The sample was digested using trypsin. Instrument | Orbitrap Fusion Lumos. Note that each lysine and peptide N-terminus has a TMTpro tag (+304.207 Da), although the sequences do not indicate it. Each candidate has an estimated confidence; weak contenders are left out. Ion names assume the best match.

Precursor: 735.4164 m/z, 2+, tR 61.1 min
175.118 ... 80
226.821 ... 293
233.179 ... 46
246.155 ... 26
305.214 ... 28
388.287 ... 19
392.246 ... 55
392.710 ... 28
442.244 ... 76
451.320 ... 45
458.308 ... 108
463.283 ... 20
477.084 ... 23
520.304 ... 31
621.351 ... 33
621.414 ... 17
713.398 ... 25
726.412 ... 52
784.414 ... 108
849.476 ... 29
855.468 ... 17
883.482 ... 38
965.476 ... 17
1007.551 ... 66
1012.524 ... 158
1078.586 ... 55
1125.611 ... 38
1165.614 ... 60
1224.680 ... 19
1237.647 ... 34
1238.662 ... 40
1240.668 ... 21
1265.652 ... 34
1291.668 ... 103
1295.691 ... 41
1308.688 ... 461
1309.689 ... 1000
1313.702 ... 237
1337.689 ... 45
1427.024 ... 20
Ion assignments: 175.118 (y1), 246.155 (y2), 458.308 (y4), 849.476 (y7), 1007.551 (y9), 1078.586 (y10), 392.246 (b1), 463.283 (b2), 520.304 (b3), 621.351 (b4), 784.414 (b5), 883.482 (b6), 1012.524 (b7), 1125.611 (b8), 1224.680 (b9), 726.412 (p-H2O++), 305.214 (whole tag)
Rank 1: SAGTYVQ(deam)IVAR (prob. 0.99)
Molecular formula: C59[13C]7H109N15[15N]2O20
Precursor mass error: -1.9 ppm
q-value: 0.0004
Observed mass: 1468.818 Da
Order taken from the database: none